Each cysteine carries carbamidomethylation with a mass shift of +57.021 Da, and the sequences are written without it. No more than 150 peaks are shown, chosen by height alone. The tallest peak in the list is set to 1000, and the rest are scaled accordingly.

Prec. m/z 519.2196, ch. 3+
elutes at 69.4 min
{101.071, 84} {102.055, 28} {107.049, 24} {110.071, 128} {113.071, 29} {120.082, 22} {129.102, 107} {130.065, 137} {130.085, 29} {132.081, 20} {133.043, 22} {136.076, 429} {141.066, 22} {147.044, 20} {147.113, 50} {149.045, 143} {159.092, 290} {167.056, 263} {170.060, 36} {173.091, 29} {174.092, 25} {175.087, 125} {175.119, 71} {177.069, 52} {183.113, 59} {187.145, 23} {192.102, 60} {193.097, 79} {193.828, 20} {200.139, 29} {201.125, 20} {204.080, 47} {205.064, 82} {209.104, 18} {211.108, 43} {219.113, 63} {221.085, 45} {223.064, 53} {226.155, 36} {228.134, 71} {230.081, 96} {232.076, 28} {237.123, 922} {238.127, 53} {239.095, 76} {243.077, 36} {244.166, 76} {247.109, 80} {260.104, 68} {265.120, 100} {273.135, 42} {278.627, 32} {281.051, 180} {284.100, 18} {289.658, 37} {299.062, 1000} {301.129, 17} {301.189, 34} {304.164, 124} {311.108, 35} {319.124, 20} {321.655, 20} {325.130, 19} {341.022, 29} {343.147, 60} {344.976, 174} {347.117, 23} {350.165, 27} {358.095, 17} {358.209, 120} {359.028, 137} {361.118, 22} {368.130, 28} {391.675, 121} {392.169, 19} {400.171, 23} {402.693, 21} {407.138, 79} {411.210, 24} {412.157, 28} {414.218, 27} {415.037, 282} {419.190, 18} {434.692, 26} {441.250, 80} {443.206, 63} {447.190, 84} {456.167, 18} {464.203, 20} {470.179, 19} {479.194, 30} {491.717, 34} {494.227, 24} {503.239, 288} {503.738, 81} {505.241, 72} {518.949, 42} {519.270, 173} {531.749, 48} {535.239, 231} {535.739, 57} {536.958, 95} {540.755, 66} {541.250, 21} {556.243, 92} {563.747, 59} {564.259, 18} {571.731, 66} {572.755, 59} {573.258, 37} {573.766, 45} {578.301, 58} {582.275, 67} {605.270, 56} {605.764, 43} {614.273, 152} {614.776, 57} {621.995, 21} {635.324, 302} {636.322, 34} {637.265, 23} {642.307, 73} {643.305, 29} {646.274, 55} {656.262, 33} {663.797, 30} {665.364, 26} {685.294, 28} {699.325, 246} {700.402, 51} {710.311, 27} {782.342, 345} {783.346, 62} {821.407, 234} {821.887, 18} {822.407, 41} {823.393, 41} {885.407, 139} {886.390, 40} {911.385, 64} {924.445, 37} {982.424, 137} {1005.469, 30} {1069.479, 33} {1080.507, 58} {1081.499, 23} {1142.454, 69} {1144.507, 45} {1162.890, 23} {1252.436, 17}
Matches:
#1 LNWCAEPEHDER - 90%
Modified residues: only the fixed ones; Calculated mass: 1554.6521 Da; Precursor mass error: -9.7 ppm; Bonds covered: 10 of 11; Source protein: Cytochrome c1, heme protein, mitochondrial (CYT1, P07143); Protein's organism: Saccharomyces cerevisiae; Order not fixed by the main ion series: L1-N2
Peak assignments: 102.055 immonium E, 110.071 immonium H, 133.043 immonium C(cam), 159.092 immonium W, 175.119 y1, 200.139 a2, 211.108 b2-NH3, 228.134 b2, 278.627 y4 2+, 304.164 y2, 343.147 y5 2+, 391.675 y6 2+, 414.218 b3, 419.190 y3, 447.190 y7-H2O 2+, 491.717 y8 2+, 556.243 y4, 571.731 y9 2+, 656.262 y10-NH3 2+, 685.294 y5, 782.342 y6, 783.346 y6 isotope, 911.385 y7, 982.424 y8, 1142.454 y9

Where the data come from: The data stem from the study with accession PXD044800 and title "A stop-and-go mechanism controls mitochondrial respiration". Sample origin: Saccharomyces cerevisiae. Sample conditions: material: mitochondria. Enzymatic digestion was performed using trypsin. Acquired on Orbitrap Exploris 480.